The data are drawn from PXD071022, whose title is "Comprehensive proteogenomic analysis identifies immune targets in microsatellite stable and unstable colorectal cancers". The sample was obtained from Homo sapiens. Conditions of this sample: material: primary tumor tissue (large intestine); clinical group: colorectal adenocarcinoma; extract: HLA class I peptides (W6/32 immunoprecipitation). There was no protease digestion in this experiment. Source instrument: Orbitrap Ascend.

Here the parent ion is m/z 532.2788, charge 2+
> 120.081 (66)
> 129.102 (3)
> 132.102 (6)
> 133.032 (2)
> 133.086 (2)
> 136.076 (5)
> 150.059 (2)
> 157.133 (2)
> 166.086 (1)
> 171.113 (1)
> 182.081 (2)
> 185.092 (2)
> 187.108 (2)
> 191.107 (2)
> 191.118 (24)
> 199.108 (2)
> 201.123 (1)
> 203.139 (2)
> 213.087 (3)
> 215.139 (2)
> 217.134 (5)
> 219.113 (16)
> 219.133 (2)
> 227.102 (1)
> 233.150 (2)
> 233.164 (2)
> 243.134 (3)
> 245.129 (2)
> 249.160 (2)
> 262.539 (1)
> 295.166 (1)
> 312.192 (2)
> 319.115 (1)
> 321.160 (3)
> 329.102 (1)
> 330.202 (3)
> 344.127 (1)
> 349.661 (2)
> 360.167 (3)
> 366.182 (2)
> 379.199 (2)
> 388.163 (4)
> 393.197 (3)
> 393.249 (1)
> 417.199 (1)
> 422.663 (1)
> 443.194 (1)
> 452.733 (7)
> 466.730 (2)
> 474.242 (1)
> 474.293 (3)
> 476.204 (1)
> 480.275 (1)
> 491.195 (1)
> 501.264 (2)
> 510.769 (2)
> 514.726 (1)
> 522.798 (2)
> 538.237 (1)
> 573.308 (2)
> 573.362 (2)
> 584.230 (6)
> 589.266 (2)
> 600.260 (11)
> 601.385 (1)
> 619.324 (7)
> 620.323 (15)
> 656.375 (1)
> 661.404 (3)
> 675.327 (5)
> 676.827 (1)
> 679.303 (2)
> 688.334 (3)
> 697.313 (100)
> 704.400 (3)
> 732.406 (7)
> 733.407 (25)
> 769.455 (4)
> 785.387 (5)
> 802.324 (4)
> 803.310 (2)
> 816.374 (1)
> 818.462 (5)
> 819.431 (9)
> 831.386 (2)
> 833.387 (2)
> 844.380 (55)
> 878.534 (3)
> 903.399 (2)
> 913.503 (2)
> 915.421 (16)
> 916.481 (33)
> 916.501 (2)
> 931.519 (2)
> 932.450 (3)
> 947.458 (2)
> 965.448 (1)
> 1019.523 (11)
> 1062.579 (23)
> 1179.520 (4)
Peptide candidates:
1) FPDMVKDVI - 99%
Chemical formula: C49H78N10O14S | Mass error: +1.0 ppm | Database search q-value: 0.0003 | Source protein: Necdin (NDN, Q99608) | Position in protein: 121-129 | Protein's organism: Homo sapiens | Measured neutral mass: 1062.543 Da
Fragment matches: y1 = 132.102 | y4 = 474.293 | y5 = 573.362 | y6 = 704.400 | y7 = 819.431 | y8 = 916.481 | b2 = 245.129 | b4 = 491.195 | b7 = 833.387 | b7^2+ = 417.199 | b8 = 932.450 | b8^2+ = 466.730 | b8-17 = 915.421 | a2 = 217.134 | internal-PDM = 344.127 | internal-PDMV = 443.194 | imm. F = 120.081